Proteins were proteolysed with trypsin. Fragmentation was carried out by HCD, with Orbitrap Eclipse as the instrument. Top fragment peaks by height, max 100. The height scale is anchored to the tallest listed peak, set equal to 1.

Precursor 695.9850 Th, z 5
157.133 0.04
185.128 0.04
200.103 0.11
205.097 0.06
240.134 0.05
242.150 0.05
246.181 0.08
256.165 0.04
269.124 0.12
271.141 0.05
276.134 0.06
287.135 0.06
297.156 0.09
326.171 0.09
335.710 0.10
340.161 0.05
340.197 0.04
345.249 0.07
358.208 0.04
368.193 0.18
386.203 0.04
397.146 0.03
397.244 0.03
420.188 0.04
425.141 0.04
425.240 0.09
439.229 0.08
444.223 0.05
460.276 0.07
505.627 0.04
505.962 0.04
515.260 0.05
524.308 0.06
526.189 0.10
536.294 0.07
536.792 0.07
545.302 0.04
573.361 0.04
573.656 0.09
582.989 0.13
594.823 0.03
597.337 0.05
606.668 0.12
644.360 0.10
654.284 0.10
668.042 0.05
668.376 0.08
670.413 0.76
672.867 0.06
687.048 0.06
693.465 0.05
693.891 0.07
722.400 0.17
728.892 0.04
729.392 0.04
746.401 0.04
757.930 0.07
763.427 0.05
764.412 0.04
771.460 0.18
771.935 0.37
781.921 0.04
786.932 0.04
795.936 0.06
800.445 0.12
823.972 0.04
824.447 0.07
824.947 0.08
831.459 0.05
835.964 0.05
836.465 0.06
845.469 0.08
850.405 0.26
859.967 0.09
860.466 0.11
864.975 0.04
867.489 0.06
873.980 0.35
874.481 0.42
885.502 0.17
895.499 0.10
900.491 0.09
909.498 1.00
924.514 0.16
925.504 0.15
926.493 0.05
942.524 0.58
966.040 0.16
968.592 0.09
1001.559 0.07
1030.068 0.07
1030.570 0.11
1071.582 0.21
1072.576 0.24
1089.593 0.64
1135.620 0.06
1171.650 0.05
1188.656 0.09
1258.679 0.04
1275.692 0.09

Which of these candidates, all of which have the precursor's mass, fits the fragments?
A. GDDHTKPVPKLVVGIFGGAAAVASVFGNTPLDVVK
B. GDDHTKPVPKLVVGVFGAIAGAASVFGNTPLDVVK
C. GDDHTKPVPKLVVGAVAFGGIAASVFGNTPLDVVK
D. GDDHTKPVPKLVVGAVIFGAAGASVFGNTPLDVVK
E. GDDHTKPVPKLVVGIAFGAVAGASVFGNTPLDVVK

(B)

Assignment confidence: high, 99%
Marked peaks: 157.133 [internal AI-CO], 185.128 [internal AI], 200.103 [internal AGA], 205.097 [internal FG], 242.150 [internal GAI], 246.181 [y2], 256.165 [internal VVG], 271.141 [internal AGAA], 276.134 [internal FGA], 287.135 [internal GAAS], 326.171 [internal PLD], 335.710 [y6++], 345.249 [y3], 397.146 [a4], 420.188 [internal FGNT], 425.141 [b4], 425.240 [internal PLDV], 460.276 [y4], 524.308 [internal PLDVV], 526.189 [b5], 536.294 [y10-H2O++], 536.792 [y10-NH3++], 545.302 [y10++], 573.361 [y5], 582.989 [b17+++], 594.823 [b11++], 606.668 [b18+++], 644.360 [b12++], 654.284 [b6], 668.042 [b20+++], 668.376 [b20+++ isotope], 670.413 [y6], 687.048 [b21+++], 693.891 [b13++], 722.400 [b14++], 728.892 [y15-H2O++], 729.392 [y15-NH3++], 764.412 [y16-H2O++], 771.460 [y7], 771.935 [b15++], 836.465 [b16-H2O++], 845.469 [b16++], 850.405 [b8], 864.975 [b17-H2O++], 867.489 [y8-H2O], 873.980 [b17++], 874.481 [b17++ isotope], 885.502 [y8], 900.491 [b18-H2O++], 909.498 [b18++], 924.514 [y9-H2O], 925.504 [y9-NH3], 942.524 [y9], 966.040 [b19++], 1001.559 [b20++], 1030.068 [b21++], 1030.570 [b21++ isotope], 1071.582 [y10-H2O], 1072.576 [y10-NH3], 1089.593 [y10], 1135.620 [b24-H2O++], 1275.692 [y12]